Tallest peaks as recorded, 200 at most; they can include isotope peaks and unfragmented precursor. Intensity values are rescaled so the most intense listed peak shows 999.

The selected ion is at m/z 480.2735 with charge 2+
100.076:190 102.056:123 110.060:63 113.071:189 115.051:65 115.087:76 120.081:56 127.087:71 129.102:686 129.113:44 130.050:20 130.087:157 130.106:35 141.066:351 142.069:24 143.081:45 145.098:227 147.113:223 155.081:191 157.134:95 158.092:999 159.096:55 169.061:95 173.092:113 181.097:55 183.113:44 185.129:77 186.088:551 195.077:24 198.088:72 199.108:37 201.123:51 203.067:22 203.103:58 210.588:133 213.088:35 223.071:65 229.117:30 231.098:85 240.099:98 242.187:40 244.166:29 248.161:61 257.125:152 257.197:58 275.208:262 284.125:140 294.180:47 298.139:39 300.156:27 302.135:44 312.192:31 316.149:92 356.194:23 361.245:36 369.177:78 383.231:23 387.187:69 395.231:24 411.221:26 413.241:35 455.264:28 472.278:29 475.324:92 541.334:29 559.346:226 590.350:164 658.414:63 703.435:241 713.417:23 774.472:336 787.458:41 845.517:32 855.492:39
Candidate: ATEVPTLTK [high, 99%]
Calculated monoisotopic mass: 958.5335 Da
Precursor error: -1.1 ppm
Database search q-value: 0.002
Organism: Cupriavidus necator
Observed mass: 958.532 Da
Residues whose order the peaks leave open: A1-T2, P5-T6
Labelled peaks: 102.056 is E immonium, 129.102 is y1-H2O+, 130.087 is y1-NH3+, 145.098 is a2+, 147.113 is y1+, 155.081 is b2-H2O+, 173.092 is b2+, 248.161 is y2+, 284.125 is b3-H2O+, 302.135 is b3+, 361.245 is y3+, 541.334 is y5-H2O+, 559.346 is y5+, 658.414 is y6+, 787.458 is y7+

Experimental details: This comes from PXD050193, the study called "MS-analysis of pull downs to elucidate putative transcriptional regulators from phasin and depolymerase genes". Source organism: Cupriavidus necator H16. Experimental condition: strain: Re2058/pCB113 (derived from H16); material: promoter pull-down eluate from crude protein extract; medium: mineral salts medium with canola oil and urea; treatment: promoter DNA pull-down. Protease used: trypsin. Instrument = Q Exactive HF. The software merged each recognised isotope cluster into one peak at charge 1.